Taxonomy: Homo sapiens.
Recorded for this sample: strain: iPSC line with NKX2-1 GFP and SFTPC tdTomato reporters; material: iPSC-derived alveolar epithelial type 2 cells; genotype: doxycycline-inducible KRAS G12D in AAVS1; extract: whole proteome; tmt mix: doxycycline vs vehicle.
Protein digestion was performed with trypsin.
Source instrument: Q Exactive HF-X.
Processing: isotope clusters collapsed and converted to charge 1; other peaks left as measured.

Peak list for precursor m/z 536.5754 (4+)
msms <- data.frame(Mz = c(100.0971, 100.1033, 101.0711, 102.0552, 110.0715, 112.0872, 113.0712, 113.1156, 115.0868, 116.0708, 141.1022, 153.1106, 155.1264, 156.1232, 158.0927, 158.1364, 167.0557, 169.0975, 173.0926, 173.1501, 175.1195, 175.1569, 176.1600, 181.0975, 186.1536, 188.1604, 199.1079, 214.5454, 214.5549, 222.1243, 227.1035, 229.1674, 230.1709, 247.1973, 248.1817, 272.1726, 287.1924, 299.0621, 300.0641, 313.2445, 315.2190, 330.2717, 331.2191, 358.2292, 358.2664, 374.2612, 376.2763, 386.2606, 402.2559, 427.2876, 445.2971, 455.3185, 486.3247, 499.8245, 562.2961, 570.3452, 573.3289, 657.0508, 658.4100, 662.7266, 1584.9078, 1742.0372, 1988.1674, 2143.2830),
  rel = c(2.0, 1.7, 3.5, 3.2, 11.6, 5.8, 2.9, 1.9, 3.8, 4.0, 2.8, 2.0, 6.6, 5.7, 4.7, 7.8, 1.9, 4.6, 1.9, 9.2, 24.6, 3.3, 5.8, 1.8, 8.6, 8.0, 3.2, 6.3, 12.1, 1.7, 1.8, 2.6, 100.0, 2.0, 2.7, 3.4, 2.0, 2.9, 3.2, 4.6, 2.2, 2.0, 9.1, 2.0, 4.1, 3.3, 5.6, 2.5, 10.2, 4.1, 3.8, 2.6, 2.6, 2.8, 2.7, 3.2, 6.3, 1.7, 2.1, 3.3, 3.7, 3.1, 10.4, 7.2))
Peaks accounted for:
175.1195 → y1
562.2961 → y6
573.3289 → y9²⁺
1742.0372 → y13
331.2191 → b1
402.2559 → b2
570.3452 → b4
499.8245 → b6²⁺
158.0927 → y1-NH3
374.2612 → a2
2143.2830 → p
102.0552 → imm(E)
112.0872 → imm(R-NH3)
230.1709 → whole tag
Call: (tmt)-TAPAAK(tmt)PEK(tmt)ASAGTR [strong]
Mods: a TMT 6/10/11-plex tag on the N-terminus, a TMT 6/10/11-plex tag on K6 and a TMT 6/10/11-plex tag on K9
Formula: C85[13C]12H166N23[15N]3O27
Calculated monoisotopic mass: 2142.2729 Da
Backbone bonds with an ion: 6 of 14
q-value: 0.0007
Protein match: Tuberin (TSC2, P49815)
Position in protein: 1160-1174
Taxon: Homo sapiens
Measured neutral mass: 2142.272 Da
Stretches of unproven order: P3-A4, A5-K6, P7-K9, A10-T14